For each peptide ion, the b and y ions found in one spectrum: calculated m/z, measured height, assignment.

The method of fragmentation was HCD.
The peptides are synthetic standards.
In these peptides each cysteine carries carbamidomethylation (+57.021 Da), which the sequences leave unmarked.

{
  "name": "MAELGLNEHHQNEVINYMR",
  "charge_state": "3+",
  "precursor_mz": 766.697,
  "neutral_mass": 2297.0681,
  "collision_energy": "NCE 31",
  "peaks": [[175.1190, 21, "y1"], [203.0849, 100, "b2"], [306.1594, 8, "y2"], [332.1275, 96, "b3"], [348.6785, 1, "y5 2+"], [445.2115, 5, "b4"], [469.2228, 9, "y3"], [502.2330, 3, "b5"], [566.7639, 1, "b10 2+"], [583.2657, 25, "y4"], [583.7848, 1, "y9 2+"], [615.3171, 1, "b6"], [630.7932, 1, "b11 2+"], [652.3142, 25, "y10 2+"], [687.8146, 1, "b12 2+"], [696.3497, 27, "y5"], [720.8437, 29, "y11 2+"], [729.3600, 1, "b7"], [752.3359, 4, "b13 2+"], [785.3650, 6, "y12 2+"], [795.4182, 17, "y6"], [801.8701, 1, "b14 2+"], [842.3865, 24, "y13 2+"], [858.4026, 1, "b8"], [858.4121, 1, "b15 2+"], [898.9285, 15, "y14 2+"], [915.4336, 1, "b16 2+"], [924.4608, 9, "y7"], [927.4392, 86, "y15 2+"], [983.9813, 40, "y16 2+"], [995.4615, 1, "b9"], [1038.5037, 22, "y8"], [1048.5026, 21, "y17 2+"], [1084.0211, 19, "y18 2+"], [1132.5204, 1, "b10"], [1166.5623, 24, "y9"], [1303.6212, 30, "y10"], [1440.6801, 6, "y11"], [1569.7227, 1, "y12"], [1683.7656, 1, "y13"]]
}

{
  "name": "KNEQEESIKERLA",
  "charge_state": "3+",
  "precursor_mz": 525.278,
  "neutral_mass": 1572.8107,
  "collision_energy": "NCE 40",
  "peaks": [[203.1390, 8, "y2"], [243.1452, 12, "b2"], [308.6925, 8, "y5 2+"], [359.2401, 31, "y3"], [365.2345, 10, "y6 2+"], [408.7505, 9, "y7 2+"], [473.2718, 10, "y8 2+"], [488.2827, 56, "y4"], [537.7931, 10, "y9 2+"], [616.3777, 100, "y5"], [629.2889, 9, "b5"], [666.3437, 10, "y11 2+"], [686.3468, 10, "b11 2+"], [723.3652, 20, "y12 2+"], [729.4617, 23, "y6"], [816.4938, 36, "y7"], [945.5364, 19, "y8"], [1074.5790, 17, "y9"], [1202.6376, 8, "y10"]]
}

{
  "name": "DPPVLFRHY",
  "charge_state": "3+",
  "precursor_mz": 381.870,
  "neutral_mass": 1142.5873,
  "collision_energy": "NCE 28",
  "peaks": [[182.0812, 9, "y1"], [213.0870, 10, "b2"], [319.1401, 8, "y2"], [368.2005, 9, "y5 2+"], [417.7347, 15, "y6 2+"], [466.2610, 45, "y7 2+"], [475.2412, 7, "y3"], [514.7874, 3, "y8 2+"], [622.3096, 34, "y4"], [735.3937, 100, "y5"], [834.4621, 35, "y6"], [931.5148, 4, "y7"]]
}

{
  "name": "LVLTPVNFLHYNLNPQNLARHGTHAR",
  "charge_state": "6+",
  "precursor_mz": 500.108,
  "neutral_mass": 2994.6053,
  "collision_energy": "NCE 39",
  "peaks": [[175.1190, 44, "y1"], [181.0996, 5, "y5 3+"], [192.1111, 4, "y3 2+"], [213.1598, 72, "b2"], [246.1561, 10, "y2"], [326.2438, 16, "b3"], [339.6751, 8, "y6 2+"], [383.2150, 10, "y3"], [417.7257, 6, "y7 2+"], [427.2915, 41, "b4"], [453.2443, 72, "y8 2+"], [453.2447, 72, "y12 3+"], [484.2627, 10, "y4"], [491.2590, 6, "y13 3+"], [509.7863, 24, "y9 2+"], [524.3442, 7, "b5"], [541.2841, 17, "y5"], [566.8077, 89, "y10 2+"], [630.8370, 58, "y11 2+"], [678.3430, 25, "y6"], [679.3634, 100, "y12 2+"], [736.3849, 16, "y13 2+"], [792.9269, 5, "y14 2+"], [849.9484, 6, "y15 2+"], [931.4800, 5, "y16 2+"]]
}

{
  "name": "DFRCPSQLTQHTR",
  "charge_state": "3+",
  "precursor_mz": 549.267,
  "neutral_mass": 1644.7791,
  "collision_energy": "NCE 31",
  "peaks": [[175.1190, 10, "y1"], [207.1164, 6, "y3 2+"], [263.1026, 4, "b2"], [271.1457, 3, "y4 2+"], [276.1666, 16, "y2"], [290.1208, 5, "b4 2+"], [321.6695, 17, "y5 2+"], [338.6472, 5, "b5 2+"], [378.2116, 11, "y6 2+"], [382.1632, 16, "b6 2+"], [413.2256, 36, "y3"], [419.2037, 8, "b3"], [442.2408, 2, "y7 2+"], [446.1925, 14, "b7 2+"], [502.7346, 8, "b8 2+"], [534.2833, 4, "y9 2+"], [541.2841, 54, "y4"], [553.2584, 7, "b9 2+"], [579.2344, 30, "b4"], [614.2986, 3, "y10 2+"], [617.2877, 1, "b10 2+"], [642.3318, 100, "y5"], [685.8171, 2, "b11 2+"], [692.3491, 10, "y11 2+"], [736.3410, 2, "b12 2+"], [755.4158, 48, "y6"], [763.3192, 21, "b6"], [765.8834, 1, "y12 2+"], [883.4744, 12, "y7"], [891.3777, 41, "b7"], [970.5065, 3, "y8"], [1004.4619, 7, "b8"], [1067.5592, 1, "y9"], [1105.5095, 3, "b9"], [1233.5681, 3, "b10"]]
}

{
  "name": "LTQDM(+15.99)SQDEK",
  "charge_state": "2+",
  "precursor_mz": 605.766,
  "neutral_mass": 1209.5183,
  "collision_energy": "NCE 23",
  "peaks": [[147.1128, 1, "y1"], [215.1390, 6, "b2"], [276.1554, 5, "y2"], [498.7006, 14, "y8 2+"], [549.2244, 8, "y9 2+"], [606.2729, 100, "y5"], [753.3083, 2, "y6"], [868.3353, 6, "y7"], [935.3775, 3, "b8"], [996.3939, 8, "y8"], [1097.4415, 1, "y9"]]
}

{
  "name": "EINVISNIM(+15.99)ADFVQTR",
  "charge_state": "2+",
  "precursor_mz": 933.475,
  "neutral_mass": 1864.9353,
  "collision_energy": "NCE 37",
  "peaks": [[175.1190, 17, "y1"], [243.1339, 32, "b2"], [276.1666, 13, "y2"], [357.1768, 100, "b3"], [404.2252, 18, "y3"], [456.2453, 33, "b4"], [503.2936, 11, "y4"], [548.7764, 1, "y9 2+"], [569.3293, 2, "b5"], [650.3621, 76, "y5"], [765.3890, 15, "y6"], [770.4043, 1, "b7"], [836.4261, 26, "y7"], [983.4615, 15, "y8"], [1096.5455, 5, "y9"], [1210.5885, 5, "y10"], [1216.5878, 7, "b11"], [1297.6205, 17, "y11"], [1410.7046, 7, "y12"]]
}

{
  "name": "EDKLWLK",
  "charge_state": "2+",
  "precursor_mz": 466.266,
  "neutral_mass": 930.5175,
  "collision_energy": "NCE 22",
  "peaks": [[147.1128, 100, "y1"], [245.0768, 13, "b2"], [260.1969, 40, "y2"], [344.2312, 59, "y5 2+"], [373.1718, 6, "b3"], [401.7447, 86, "y6 2+"], [446.2762, 60, "y3"], [486.2558, 9, "b4"], [559.3602, 49, "y4"], [672.3351, 12, "b5"], [687.4552, 32, "y5"], [785.4192, 28, "b6"], [802.4822, 8, "y6"]]
}

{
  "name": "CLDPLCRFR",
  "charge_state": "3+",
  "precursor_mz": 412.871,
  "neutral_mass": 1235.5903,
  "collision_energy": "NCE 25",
  "peaks": [[175.1190, 1, "y1"], [239.6479, 1, "y3 2+"], [274.1220, 4, "b2"], [319.6632, 1, "y4 2+"], [322.1874, 1, "y2"], [376.2052, 2, "y5 2+"], [389.1489, 5, "b3"], [424.7316, 100, "y6 2+"], [482.2451, 49, "y7 2+"], [486.2017, 1, "b4"], [538.7871, 17, "y8 2+"], [638.3192, 1, "y4"], [751.4032, 1, "y5"]]
}

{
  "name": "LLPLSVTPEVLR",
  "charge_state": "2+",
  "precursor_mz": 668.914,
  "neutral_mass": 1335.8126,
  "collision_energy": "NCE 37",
  "peaks": [[175.1190, 11, "y1"], [227.1754, 9, "b2"], [288.2030, 2, "y2"], [324.2282, 4, "b3"], [357.7109, 1, "y6 2+"], [387.2714, 8, "y3"], [437.3122, 1, "b4"], [516.3140, 1, "y4"], [524.3442, 1, "b5"], [555.8295, 4, "y10 2+"], [612.3715, 1, "y11 2+"], [613.3668, 43, "y5"], [714.4145, 36, "y6"], [813.4828, 21, "y7"], [900.5149, 100, "y8"], [1013.5990, 26, "y9"], [1110.6517, 23, "y10"]]
}

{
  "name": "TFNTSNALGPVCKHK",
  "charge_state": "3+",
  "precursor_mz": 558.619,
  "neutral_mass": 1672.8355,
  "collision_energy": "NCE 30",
  "peaks": [[147.1128, 7, "y1"], [249.1234, 25, "b2"], [284.1717, 8, "y2"], [363.1663, 1, "b3"], [384.7129, 6, "y6 2+"], [412.2667, 2, "y3"], [413.2236, 11, "y7 2+"], [469.7657, 5, "y8 2+"], [505.2842, 2, "y9 2+"], [562.3057, 8, "y10 2+"], [572.2973, 8, "y4"], [605.8217, 21, "y11 2+"], [656.3455, 26, "y12 2+"], [695.8428, 7, "b13 2+"], [713.3670, 100, "y13 2+"], [736.3260, 4, "b7"], [768.4185, 17, "y6"], [786.9012, 9, "y14 2+"], [825.4399, 45, "y7"], [938.5240, 18, "y8"], [1009.5612, 6, "y9"], [1123.6041, 3, "y10"], [1210.6361, 3, "y11"]]
}

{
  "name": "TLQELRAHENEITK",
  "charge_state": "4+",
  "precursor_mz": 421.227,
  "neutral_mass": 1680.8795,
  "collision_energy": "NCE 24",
  "peaks": [[147.1128, 19, "y1"], [215.1390, 22, "b2"], [248.1605, 9, "y2"], [343.1976, 2, "b3"], [361.2445, 2, "y3"], [404.2228, 13, "y10 3+"], [447.2370, 12, "y11 3+"], [475.2643, 2, "b8 2+"], [478.9160, 8, "b12 3+"], [489.9232, 100, "y12 3+"], [527.6179, 65, "y13 3+"], [539.7856, 6, "b9 2+"], [549.2885, 8, "y9 2+"], [596.8071, 2, "b10 2+"], [604.3301, 7, "y5"], [605.8306, 14, "y10 2+"], [661.3284, 12, "b11 2+"], [670.3519, 30, "y11 2+"], [733.3727, 6, "y6"], [734.3812, 15, "y12 2+"]]
}

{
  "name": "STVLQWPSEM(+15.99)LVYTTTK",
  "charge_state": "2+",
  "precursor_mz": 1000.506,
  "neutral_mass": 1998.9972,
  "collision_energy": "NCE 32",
  "peaks": [[147.1128, 4, "y1"], [189.0870, 16, "b2"], [248.1605, 10, "y2"], [288.1554, 65, "b3"], [349.2082, 12, "y3"], [401.2395, 29, "b4"], [450.2558, 21, "y4"], [529.2980, 11, "b5"], [613.3192, 50, "y5"], [643.3209, 18, "y11 2+"], [712.3876, 21, "y6"], [715.3774, 15, "b6"], [736.3605, 12, "y12 2+"], [825.4716, 13, "y7"], [972.5070, 3, "y8"], [1101.5497, 4, "y9"], [1188.5817, 12, "y10"], [1285.6344, 100, "y11"], [1471.7137, 31, "y12"]]
}